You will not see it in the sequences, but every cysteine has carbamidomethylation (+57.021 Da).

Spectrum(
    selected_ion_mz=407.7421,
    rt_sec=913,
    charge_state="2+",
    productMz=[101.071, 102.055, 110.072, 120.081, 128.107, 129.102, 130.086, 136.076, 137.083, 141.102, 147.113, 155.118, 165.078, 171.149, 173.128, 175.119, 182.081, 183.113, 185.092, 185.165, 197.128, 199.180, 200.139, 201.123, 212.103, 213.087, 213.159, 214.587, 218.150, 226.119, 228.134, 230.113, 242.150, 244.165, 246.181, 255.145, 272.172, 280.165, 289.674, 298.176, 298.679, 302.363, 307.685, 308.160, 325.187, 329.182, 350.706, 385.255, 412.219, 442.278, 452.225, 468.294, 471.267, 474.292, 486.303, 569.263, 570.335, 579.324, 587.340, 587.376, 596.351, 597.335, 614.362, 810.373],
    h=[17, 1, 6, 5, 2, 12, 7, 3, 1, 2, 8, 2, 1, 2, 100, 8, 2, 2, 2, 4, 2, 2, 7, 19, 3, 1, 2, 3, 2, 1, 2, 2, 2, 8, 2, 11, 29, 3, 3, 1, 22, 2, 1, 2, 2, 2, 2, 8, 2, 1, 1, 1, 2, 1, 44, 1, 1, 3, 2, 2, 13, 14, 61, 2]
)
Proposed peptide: SLQTIPR [99%]
Mods: none
Precursor error: -1.5 ppm
Explained intensity: 75%
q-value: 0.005
Residues whose order the peaks leave open: S1-L2
Ions assigned: 175.119 = y1; 272.172 = y2; 385.255 = y3; 486.303 = y4; 614.362 = y5; 307.685 = y5²⁺; 201.123 = b2; 329.182 = b3; 255.145 = y2-NH3; 468.294 = y4-H2O; 596.351 = y5-H2O; 597.335 = y5-NH3; 298.679 = y5-H2O²⁺; 183.113 = b2-H2O; 412.219 = b4-H2O; 173.128 = a2; 212.103 = internal QT-H2O; 230.113 = internal QT; 242.150 = internal LQ; 101.071 = immonium Q

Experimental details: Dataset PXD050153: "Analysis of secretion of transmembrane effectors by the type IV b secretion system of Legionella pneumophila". The sample analysed here came from Legionella pneumophila. Proteins were subjected to digestion with trypsin. The instrument in this experiment was Q Exactive; ions were fragmented by HCD.